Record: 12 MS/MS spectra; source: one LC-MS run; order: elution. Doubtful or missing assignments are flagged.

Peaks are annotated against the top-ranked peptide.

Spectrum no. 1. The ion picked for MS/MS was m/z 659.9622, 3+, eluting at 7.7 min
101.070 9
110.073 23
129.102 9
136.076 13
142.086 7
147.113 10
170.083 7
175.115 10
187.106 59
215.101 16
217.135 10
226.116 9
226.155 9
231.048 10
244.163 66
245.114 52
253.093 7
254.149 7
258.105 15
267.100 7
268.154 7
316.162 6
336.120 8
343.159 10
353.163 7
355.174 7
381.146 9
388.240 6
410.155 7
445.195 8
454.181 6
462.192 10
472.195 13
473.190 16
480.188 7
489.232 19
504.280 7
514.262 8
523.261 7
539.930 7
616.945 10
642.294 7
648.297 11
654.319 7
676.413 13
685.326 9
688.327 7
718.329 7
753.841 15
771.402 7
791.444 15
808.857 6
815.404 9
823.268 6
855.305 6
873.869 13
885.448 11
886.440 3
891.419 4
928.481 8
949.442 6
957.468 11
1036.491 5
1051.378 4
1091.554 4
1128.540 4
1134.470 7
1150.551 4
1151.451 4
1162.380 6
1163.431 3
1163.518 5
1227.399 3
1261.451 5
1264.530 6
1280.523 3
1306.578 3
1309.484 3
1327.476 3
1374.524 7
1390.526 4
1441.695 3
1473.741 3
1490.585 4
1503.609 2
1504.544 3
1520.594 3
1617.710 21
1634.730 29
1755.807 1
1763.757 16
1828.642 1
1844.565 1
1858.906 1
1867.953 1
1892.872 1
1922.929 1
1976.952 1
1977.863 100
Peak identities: precursor = 1977.863; y2 = 244.163; a2 = 187.106; Imm-H = 110.073; y12-H2O = 1617.710; b2 = 215.101; y13 = 1763.757; y11++ = 753.841; y7 = 791.444; y13-NH3++ = 873.869; b4 = 472.195; y6 = 676.413; Imm-Y = 136.076; y1 = 147.113; b3 = 343.159; y1-H2O = 129.102; Imm-Q = 101.070; y2-H2O = 226.155; y8 = 928.481; y10++ = 718.329; b11-H2O = 1504.544
Sequences that fit:
1) DVQEAC(gsh)VHDGYVLPK | 85%
2) something else | 15%
Chemical formula: C83H128N22O30S2; Calculated mass: 1976.8608 Da

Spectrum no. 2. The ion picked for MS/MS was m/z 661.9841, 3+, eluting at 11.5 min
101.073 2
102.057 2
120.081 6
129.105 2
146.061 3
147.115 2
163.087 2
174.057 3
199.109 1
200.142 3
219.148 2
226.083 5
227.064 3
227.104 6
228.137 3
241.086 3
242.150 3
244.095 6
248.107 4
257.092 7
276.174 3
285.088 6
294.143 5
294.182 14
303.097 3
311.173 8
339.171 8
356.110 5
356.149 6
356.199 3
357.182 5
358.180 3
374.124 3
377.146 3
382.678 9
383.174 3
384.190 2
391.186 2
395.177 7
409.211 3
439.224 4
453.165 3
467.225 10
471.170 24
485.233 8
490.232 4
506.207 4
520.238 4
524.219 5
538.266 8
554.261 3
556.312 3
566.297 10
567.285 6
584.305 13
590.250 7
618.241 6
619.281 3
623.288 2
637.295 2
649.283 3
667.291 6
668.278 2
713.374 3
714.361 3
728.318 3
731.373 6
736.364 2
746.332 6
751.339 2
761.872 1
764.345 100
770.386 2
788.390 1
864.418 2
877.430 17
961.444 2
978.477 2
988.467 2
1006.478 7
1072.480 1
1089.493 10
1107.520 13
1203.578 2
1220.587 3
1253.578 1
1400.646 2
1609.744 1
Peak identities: y6 = 764.345; y7 = 877.430; y2 = 294.182; b9 = 1107.520; b5 = 584.305; b5-H2O = 566.297; b4-H2O = 467.225; b9-H2O = 1089.493; y6++ = 382.678; b4 = 485.233; b3-H2O = 339.171; y8 = 1006.478; int FGW(kyn) = 395.177; b2 = 244.095; int PEEDF = 618.241; int PEE = 356.149; b6 = 731.373; int PE = 227.104; y5 = 667.291; Imm-F = 120.081; b5-NH3 = 567.285; y6-H2O = 746.332; int EED-H2O = 356.110; int FGW(kyn)E = 524.219; b3 = 357.182; b2-H2O = 226.083; y7++ = 439.224; int GW(kyn)EI = 490.232; y4-H2O = 520.238; int GW(kyn) = 248.107; y3 = 409.211; b6-NH3 = 714.361; b6-H2O = 713.374; int NI = 228.137; int EED = 374.124; b10 = 1220.587; int NI-CO = 200.142; int GW(kyn)E = 377.146; y2-H2O = 276.174; a5 = 556.312; int IQ = 242.150; b2-NH3 = 227.064; y5-H2O = 649.283; y8-H2O = 988.467; b8-NH3 = 961.444; b7-H2O = 770.386; y1-H2O = 129.105; b8 = 978.477; a1 = 102.057; b10-NH3 = 1203.578; Imm-Q = 101.073; y1 = 147.115; y11 = 1400.646; int PE-CO = 199.109; y10 = 1253.578; y13-H2O = 1609.744; b7 = 788.390
Sequences that fit:
1) ENIQVFGW(kyn)EIPEEDFK | 90%
Chemical formula: C91H130N20O30; Calculated mass: 1982.9262 Da

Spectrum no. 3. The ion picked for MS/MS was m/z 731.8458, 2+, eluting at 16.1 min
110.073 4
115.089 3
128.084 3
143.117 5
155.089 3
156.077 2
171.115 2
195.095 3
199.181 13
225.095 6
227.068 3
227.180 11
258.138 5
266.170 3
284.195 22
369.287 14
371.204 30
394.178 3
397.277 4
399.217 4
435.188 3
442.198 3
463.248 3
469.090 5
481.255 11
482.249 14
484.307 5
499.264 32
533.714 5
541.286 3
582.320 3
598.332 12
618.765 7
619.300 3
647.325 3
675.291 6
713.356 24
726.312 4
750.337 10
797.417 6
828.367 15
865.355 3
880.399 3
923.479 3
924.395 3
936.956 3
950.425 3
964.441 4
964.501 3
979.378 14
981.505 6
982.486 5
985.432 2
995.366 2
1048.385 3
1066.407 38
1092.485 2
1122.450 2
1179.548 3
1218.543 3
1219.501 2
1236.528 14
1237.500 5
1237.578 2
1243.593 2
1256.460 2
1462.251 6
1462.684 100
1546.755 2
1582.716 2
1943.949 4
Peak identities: precursor = 1462.684; y9 = 1066.407; y4 = 499.264; y3 = 371.204; y6 = 713.356; b3 = 284.195; a4 = 369.287; y8 = 979.378; y11 = 1236.528; a2 = 199.181; y5 = 598.332; y4-H2O = 481.255; b7 = 750.337; y11++ = 618.765; y12++ = 675.291; y9++ = 533.714; b5 = 484.307; int SC(triox)DD = 469.090; Imm-H = 110.073; b4 = 397.277; b9 = 964.441; y9-H2O = 1048.385; b8 = 865.355; b10 = 1092.485; y11-NH3 = 1219.501
Sequences that fit:
1) LLGISC(triox)DDVQSHK | 70%
2) LLGLSC(triox)DDVQSHK | 15%
The sequence fits with Ile and with Leu.

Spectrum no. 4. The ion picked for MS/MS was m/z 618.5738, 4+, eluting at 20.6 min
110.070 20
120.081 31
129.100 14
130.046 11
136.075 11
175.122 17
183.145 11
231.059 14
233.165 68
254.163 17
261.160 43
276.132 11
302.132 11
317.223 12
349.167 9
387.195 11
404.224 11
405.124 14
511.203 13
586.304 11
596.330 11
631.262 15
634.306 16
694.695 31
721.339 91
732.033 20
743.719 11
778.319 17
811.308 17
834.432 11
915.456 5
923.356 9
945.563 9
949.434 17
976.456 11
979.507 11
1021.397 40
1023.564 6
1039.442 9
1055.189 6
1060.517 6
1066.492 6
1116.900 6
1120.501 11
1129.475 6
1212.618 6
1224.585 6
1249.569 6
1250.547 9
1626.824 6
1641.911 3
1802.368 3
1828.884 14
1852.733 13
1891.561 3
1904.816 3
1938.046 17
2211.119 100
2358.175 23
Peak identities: y17 = 2211.119; a2 = 233.165; b2 = 261.160; Imm-F = 120.081; y18 = 2358.175; y1 = 175.122; y3-NH3 = 387.195; y3 = 404.224; y6 = 1039.442; y8 = 1249.569
Sequences that fit:
1) IFPRPTSGPLRPIVQC(gsh)QTR | 40%
2) something else | 60%

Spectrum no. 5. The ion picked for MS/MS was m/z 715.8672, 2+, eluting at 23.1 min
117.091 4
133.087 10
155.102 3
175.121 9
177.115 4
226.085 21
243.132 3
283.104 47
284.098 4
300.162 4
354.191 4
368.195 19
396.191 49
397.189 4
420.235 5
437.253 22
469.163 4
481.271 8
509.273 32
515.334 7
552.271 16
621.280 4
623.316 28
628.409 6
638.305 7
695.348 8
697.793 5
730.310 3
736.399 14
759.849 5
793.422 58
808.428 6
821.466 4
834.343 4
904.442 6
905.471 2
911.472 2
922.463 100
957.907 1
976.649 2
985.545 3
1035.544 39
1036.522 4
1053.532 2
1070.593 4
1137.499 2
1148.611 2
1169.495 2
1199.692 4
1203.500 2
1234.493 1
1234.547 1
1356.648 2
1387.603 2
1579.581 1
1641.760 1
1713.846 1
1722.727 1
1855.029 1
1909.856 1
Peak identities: y8 = 922.463; y7 = 793.422; b5 = 396.191; b4 = 283.104; y9 = 1035.544; b6 = 509.273; y5 = 623.316; y3 = 437.253; b3 = 226.085; a5 = 368.195; y4 = 552.271; y6 = 736.399; y1 = 175.121; b8 = 695.348; b7 = 638.305; y8-H2O = 904.442; b9 = 808.428; b7-NH3 = 621.280; int IE = 243.132; y10 = 1148.611
Sequences that fit:
1) AN(-nh3)GGLIEGIADYVR | 70%
2) something else | 30%

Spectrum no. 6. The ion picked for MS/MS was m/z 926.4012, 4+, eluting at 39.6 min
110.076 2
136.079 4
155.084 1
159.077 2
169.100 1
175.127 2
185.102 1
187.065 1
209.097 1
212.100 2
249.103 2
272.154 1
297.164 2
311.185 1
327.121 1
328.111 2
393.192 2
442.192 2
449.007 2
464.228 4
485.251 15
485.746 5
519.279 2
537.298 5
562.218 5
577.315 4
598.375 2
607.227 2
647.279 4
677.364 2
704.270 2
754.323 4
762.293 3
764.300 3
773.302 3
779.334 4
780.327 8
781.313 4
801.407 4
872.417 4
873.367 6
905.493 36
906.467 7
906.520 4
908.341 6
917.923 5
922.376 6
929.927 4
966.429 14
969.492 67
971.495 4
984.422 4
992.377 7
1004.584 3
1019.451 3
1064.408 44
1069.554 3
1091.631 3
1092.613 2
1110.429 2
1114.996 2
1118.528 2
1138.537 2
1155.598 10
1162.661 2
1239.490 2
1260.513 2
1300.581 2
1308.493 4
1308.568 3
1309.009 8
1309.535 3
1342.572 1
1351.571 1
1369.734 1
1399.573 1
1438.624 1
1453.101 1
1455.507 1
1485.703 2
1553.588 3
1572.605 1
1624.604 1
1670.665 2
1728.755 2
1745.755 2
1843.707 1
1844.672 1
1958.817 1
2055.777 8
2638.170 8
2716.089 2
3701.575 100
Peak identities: precursor = 3701.575; y9 = 969.492; b10 = 1064.408; y9-CH4SO = 905.493; y9++ = 485.251; b10-H3PO4 = 966.429; y11 = 1155.598; b19 = 2055.777; y25 = 2638.170; b25-NH3++ = 1309.009; b17++ = 922.376; b17-H3PO4++ = 873.367; int PDYAD = 562.218; y4 = 464.228; y17-H2O++ = 872.417; y18++ = 929.927; b25-H2O++ = 1308.493; y7 = 801.407; b17-H3PO4 = 1745.755; y3 = 393.192; a2 = 159.077; int DDP = 328.111; b26-NH3 = 2716.089; b17 = 1843.707
Sequences that fit:
1) ADAAEARS(ph)PDPHDLSDDPDYADAASVPASIHAAM(ox)R at M+1 | 60%
2) something else | 40%

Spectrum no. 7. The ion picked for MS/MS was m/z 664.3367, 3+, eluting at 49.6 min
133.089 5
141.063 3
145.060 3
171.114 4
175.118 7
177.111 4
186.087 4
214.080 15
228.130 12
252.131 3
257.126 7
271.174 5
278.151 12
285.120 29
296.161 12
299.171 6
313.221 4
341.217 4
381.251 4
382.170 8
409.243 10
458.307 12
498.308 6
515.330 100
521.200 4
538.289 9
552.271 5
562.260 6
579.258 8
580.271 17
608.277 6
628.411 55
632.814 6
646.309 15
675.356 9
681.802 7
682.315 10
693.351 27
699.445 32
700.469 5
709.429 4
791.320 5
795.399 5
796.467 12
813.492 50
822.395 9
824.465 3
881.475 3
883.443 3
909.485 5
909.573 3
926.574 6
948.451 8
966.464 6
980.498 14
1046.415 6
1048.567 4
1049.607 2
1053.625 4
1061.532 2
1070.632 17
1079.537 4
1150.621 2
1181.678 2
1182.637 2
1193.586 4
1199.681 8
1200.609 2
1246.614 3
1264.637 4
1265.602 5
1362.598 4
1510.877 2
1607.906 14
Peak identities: y5 = 515.330; y6 = 628.411; y8 = 813.492; y7 = 699.445; b4-H3PO4 = 285.120; b8-H3PO4 = 693.351; b7-H3PO4 = 580.271; y11 = 1070.632; b3-H3PO4 = 214.080; y16 = 1607.906; y4 = 458.307; y8-NH3 = 796.467; int PPT-H2O = 278.151; int PPT = 296.161; int PPTI = 409.243; int PPTIE = 538.289; b9-H3PO4 = 822.395; y12 = 1199.681; b5-H3PO4 = 382.170; y1 = 175.118; int LNA = 299.171; b11-H2O = 1046.415; y5-NH3 = 498.308; y9 = 926.574; y2-NH3 = 271.174; b8 = 791.320; b12-H3PO4 = 1079.537; int IGGL = 341.217; b14 = 1362.598; int IG = 171.114; int NA = 186.087; b13-H3PO4 = 1193.586; b2 = 145.060; y12-NH3 = 1182.637
Sequences that fit:
1) SGS(ph)APPTIEGSLNAIGGLLR at M+1 | 80%
2) S(ph)GSAPPTIEGSLNAIGGLLR at M+1 | 15%
The doubt is over which residue is modified.

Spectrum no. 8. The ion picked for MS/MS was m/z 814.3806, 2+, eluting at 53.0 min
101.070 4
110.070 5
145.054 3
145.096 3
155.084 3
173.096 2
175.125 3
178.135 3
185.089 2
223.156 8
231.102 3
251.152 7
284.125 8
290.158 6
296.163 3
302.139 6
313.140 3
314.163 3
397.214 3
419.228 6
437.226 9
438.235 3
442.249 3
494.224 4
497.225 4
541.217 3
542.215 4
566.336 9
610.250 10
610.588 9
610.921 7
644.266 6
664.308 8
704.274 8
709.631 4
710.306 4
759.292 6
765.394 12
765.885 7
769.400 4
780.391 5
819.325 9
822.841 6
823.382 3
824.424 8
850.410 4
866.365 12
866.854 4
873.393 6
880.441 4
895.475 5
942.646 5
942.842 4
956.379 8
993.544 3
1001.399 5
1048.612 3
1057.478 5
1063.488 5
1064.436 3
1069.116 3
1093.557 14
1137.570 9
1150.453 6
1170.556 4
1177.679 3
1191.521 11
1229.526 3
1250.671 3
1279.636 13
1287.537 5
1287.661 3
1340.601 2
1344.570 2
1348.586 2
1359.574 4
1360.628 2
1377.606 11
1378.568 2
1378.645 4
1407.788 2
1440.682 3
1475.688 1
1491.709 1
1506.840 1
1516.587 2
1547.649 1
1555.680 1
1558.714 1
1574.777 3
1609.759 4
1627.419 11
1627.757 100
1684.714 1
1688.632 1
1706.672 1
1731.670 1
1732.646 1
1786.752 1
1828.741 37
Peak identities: none made
Sequences that fit: no peptide assigned

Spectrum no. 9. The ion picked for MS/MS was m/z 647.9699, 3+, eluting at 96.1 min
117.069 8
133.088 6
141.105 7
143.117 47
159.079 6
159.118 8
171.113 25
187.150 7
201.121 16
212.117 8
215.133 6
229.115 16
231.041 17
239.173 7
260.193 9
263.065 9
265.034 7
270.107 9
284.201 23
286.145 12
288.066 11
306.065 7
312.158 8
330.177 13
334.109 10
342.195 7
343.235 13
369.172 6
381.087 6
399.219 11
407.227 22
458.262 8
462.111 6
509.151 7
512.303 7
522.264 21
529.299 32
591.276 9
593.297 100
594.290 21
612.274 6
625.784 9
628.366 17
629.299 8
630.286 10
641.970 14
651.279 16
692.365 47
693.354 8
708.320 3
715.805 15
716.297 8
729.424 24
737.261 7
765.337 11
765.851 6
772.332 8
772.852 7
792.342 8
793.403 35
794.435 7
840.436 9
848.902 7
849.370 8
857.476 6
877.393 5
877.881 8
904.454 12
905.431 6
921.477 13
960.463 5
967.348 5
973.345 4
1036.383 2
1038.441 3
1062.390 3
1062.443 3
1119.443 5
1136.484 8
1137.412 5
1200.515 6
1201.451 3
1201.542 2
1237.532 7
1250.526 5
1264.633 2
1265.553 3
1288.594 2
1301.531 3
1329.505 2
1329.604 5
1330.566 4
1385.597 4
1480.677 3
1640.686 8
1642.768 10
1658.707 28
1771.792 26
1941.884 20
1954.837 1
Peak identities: y5 = 593.297; a2 = 143.117; y6 = 692.365; y7 = 793.403; y5-CH4SO = 529.299; y12 = 1658.707; y13 = 1771.792; b2 = 171.113; b3 = 284.201; y3 = 407.227; y4 = 522.264; precursor = 1941.884; y6-CH4SO = 628.366; int TV = 201.121; y10++ = 715.805; precursor-H2O+++ = 641.970; y3-CH4SO = 343.235; y8 = 921.477; y8-NH3 = 904.454; b4 = 399.219; int ADM(ox) = 334.109; y2 = 260.193; y4-CH4SO = 458.262; y11++ = 772.332; y13-NH3++ = 877.881; y12-H2O = 1640.686; int C(gsh)QTV = 737.261; b5 = 512.303; y8-CH4SO = 857.476; y13-H2O++ = 877.393; b9 = 1250.526; y9-CH4SO = 1265.553
Sequences that fit:
1) GLLDLTC(gsh)QTVADM(ox)IK | 90%
Chemical formula: C79H136N20O30S3; Calculated mass: 1940.8893 Da

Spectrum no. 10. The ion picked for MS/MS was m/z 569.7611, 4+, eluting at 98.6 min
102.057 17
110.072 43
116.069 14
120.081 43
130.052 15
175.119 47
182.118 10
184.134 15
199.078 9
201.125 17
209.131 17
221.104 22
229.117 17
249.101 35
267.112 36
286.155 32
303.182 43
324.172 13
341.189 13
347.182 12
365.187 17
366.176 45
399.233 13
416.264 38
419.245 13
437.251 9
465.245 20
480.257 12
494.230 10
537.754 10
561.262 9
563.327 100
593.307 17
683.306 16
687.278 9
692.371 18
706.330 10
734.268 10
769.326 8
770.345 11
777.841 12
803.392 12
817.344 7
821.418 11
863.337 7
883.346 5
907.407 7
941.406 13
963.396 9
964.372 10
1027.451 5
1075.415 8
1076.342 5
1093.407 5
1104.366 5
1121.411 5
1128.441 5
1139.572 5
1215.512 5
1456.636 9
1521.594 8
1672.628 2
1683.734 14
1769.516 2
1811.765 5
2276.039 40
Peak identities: y4 = 563.327; y1 = 175.119; b3 = 366.176; Imm-H = 110.072; Imm-F = 120.081; y2 = 303.182; y3 = 416.264; y2-NH3 = 286.155; b4 = 465.245; y5 = 692.371; a2 = 201.125; b5 = 593.307; b2 = 229.117; y14+++ = 683.306; y11 = 1683.734; y3-NH3 = 399.233; y6-H2O = 803.392; y6 = 821.418; a4 = 437.251; y12 = 1811.765
Sequences that fit:
1) VEHVQPSRC(gsh)NEEFLQR | 85%
2) something else | 15%
Chemical formula: C93H146N30O33S2; Calculated mass: 2275.0110 Da

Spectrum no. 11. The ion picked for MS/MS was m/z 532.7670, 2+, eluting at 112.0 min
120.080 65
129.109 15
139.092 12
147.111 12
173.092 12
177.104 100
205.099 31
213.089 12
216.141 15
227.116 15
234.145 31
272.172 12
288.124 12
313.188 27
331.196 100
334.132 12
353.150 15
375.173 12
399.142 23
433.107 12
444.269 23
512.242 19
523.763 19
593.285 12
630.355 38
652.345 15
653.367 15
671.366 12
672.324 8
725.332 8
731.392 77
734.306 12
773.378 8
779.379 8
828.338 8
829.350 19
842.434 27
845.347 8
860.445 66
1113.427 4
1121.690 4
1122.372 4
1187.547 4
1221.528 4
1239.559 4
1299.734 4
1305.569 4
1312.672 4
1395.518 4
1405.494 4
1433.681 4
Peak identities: a2 = 177.104; y3 = 331.196; y7 = 731.392; y8 = 860.445; Imm-F = 120.080; y6 = 630.355; b2 = 205.099; y2 = 234.145; y3-H2O = 313.188; y8-H2O = 842.434; precursor-H2O++ = 523.763; y1 = 147.111; int TA = 173.092
Sequences that fit:
1) GFETADLPSK | 99%
Chemical formula: C47H73N11O17; Calculated mass: 1063.5186 Da; Cleavage: one end was not made by the enzyme

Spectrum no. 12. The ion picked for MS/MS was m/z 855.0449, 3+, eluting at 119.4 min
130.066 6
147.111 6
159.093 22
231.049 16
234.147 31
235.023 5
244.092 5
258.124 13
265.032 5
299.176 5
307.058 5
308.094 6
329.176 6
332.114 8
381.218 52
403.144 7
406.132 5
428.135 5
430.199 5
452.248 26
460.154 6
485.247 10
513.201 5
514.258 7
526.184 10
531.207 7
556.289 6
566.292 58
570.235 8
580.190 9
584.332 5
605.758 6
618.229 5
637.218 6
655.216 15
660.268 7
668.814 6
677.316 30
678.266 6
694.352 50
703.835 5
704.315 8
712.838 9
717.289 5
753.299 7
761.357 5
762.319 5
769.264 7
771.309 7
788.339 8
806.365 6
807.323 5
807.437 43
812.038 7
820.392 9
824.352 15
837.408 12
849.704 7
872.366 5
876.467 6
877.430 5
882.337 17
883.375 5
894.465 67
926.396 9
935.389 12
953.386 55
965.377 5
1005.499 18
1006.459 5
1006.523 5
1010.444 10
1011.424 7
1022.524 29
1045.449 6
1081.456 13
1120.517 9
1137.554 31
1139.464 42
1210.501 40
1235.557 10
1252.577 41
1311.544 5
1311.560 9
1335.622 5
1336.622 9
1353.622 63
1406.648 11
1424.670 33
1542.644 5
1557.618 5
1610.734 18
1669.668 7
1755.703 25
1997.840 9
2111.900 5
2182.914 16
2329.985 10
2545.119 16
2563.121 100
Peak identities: precursor = 2563.121; y8 = 894.465; y12 = 1353.622; y5 = 566.292; b7 = 953.386; y3 = 381.218; y6 = 694.352; y7 = 807.437; b8 = 1139.464; y11 = 1252.577; b9 = 1210.501; y13 = 1424.670; y2 = 234.147; y10 = 1137.554; y12++ = 677.316; y9 = 1022.524; y4 = 452.248; Imm-W = 159.093; y14 = 1610.734; y9-NH3 = 1005.499; b6 = 882.337; b18 = 2182.914; b3 = 655.216; int AW = 258.124; y13-H2O = 1406.648; b19 = 2329.985; y11-NH3 = 1235.557; y10-NH3 = 1120.517; b16 = 1997.840; y13++ = 712.838; y13-NH3++ = 704.315; int ATDD = 403.144; b5 = 769.264; b13 = 1669.668; y1 = 147.111; y12-NH3++ = 668.814; b3-H2O = 637.218; y8-H2O = 876.467; y13-H2O++ = 703.835; int DQ = 244.092; b10 = 1311.544; y8-NH3 = 877.430; b17 = 2111.900; y12-H2O = 1335.622
Sequences that fit:
1) C(gsh)FVGGLAWATDDQSLQNAFSK | 85%
2) something else | 15%
Chemical formula: C110H163N29O38S2; Calculated mass: 2562.1155 Da

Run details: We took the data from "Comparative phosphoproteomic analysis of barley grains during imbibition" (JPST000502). The sample: organism: Hordeum vulgare; strain: Golden Promise; material: embryo; extract: phosphopeptide enrichment (HAMMOC, titania). Cleaved with trypsin. The mass spectrometer used for acquisition was TripleTOF 5600.